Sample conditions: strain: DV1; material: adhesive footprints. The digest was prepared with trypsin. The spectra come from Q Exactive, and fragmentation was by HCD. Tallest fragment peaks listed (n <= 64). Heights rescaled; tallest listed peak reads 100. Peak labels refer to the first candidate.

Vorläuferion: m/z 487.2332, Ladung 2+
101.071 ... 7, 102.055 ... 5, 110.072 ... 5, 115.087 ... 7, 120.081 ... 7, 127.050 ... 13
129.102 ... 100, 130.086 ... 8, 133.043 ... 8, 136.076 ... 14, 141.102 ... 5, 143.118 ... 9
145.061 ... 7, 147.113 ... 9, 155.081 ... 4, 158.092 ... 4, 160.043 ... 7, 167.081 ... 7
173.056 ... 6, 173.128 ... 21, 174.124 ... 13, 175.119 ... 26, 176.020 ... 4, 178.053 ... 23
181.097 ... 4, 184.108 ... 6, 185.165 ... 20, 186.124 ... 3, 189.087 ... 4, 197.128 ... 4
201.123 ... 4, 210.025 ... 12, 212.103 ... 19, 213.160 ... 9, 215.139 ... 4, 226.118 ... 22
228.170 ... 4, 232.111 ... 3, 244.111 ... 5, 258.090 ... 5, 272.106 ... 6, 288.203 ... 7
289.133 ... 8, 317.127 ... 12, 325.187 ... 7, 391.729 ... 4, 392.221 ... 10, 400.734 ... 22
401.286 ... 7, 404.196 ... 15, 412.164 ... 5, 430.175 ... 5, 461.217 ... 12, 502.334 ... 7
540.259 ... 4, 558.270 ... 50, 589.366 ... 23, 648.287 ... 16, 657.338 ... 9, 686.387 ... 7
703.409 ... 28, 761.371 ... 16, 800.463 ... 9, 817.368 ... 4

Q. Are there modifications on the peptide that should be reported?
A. Yes, it is modified: carbamidomethylation on the N-terminus, carbamidomethylation on C2 and carbamidomethylation on C7.

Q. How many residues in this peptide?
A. Length: 8 residues.

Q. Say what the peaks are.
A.
mz,ion
129.102,a1+
130.086,y1-NH3+
133.043,immonium C(cam)
147.113,y1+
289.133,a2+
317.127,b2+
404.196,y3+
412.164,int PGPC(+57.02)
461.217,y4+
558.270,y5+
657.338,y6+
817.368,y7+

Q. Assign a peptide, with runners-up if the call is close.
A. (+57.02)-VC(+57.02)VPGPC(+57.02)K [good, 90%]

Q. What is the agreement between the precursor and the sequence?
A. Expected m/z 487.2333; deviation -0.3 ppm.